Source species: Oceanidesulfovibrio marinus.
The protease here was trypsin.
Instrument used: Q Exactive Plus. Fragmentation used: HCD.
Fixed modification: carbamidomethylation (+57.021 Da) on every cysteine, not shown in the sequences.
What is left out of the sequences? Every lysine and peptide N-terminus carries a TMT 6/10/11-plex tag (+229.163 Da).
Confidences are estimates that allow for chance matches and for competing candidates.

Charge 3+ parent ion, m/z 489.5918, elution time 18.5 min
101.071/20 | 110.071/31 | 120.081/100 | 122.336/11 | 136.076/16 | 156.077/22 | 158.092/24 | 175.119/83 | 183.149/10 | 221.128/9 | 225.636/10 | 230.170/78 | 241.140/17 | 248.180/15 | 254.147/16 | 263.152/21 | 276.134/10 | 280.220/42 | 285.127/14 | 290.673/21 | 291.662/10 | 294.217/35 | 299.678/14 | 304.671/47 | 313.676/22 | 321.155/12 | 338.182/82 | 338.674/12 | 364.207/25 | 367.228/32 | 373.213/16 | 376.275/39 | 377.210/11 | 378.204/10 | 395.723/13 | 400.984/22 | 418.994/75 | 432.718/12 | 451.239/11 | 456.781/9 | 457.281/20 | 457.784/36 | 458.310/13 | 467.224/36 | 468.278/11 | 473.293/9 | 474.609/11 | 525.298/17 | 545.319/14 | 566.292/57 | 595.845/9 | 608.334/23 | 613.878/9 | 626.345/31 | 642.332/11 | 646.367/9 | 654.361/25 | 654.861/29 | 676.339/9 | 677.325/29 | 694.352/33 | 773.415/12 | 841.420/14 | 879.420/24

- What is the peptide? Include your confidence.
  HTGTFQVEYR, firm

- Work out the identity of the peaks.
  imm Q (101.07), imm H (110.07), imm F (120.08), imm Y (136.08), y1-NH3 (158.09), y1 (175.12), b2-H2O^2+ (225.64), tag ion (230.17), b3-H2O^2+ (254.15), b3^2+ (263.15), int(FQ) (276.13), b4-H2O^2+ (304.67), b4^2+ (313.68), y2-NH3 (321.16), y2 (338.18), y5-H2O^2+ (338.67), b1 (367.23), b5-H2O^2+ (378.20), b6^2+ (451.24), y3 (467.22), b2 (468.28), b3 (525.30), y4 (566.29), b4-H2O (608.33), b4 (626.35), y5-H2O (676.34), y5-NH3 (677.33), y5 (694.35), b5 (773.42), y6 (841.42)

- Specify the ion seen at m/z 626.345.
  The peak at m/z 626.345 belongs to b4, i.e. the first 4 residues (HTGT), charge 1+.

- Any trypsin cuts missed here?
  There are none.